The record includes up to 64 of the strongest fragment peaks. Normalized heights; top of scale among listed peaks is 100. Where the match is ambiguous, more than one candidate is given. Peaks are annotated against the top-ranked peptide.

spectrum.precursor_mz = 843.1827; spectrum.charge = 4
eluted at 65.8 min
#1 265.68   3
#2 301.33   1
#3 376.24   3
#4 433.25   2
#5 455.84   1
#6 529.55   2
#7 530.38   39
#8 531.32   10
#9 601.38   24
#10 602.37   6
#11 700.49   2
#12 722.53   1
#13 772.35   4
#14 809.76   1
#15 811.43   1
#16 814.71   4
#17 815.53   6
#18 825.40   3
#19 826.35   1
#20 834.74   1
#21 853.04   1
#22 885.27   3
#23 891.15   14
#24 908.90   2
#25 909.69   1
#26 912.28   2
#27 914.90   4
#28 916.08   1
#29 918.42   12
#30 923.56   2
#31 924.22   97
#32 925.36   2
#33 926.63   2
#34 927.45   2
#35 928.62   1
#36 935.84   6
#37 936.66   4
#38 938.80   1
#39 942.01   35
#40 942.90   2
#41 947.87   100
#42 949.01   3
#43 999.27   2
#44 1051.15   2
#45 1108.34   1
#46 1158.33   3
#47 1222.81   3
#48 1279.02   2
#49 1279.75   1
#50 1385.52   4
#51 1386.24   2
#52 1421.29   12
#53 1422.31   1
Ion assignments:
376.24,y1
530.38,y3
265.68,y3²⁺
601.38,y4
772.35,b19³⁺
1279.02,b21²⁺
891.15,b22³⁺
1385.52,b23²⁺
924.22,b23³⁺
947.87,b24³⁺
531.32,y3 iso1
602.37,y4 iso1
Match: NHK(tmt)EEM(ox)SQLTGQNSGDVNVEINVAPGK(tmt)
Estimated probability: 90%
Chemical formula: C135[13C]8H235N39[15N]2O50S
Calculated monoisotopic mass: 3368.7036 Da
Precursor error: -0.6 ppm
Bond coverage: 6 of 26
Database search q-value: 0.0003
Species: Homo sapiens

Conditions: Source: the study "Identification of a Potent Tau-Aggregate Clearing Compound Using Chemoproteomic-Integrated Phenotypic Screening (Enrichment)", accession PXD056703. This one is from Homo sapiens. The sample: strain: SH-SY5Y; material: cell lysate; extract: streptavidin enrichment of probe-labelled proteins. Peptides were generated by digestion with trypsin. Data were collected with CID fragmentation on Orbitrap Fusion Lumos. Fragment masses are of low resolution, good to about 0.5 m/z.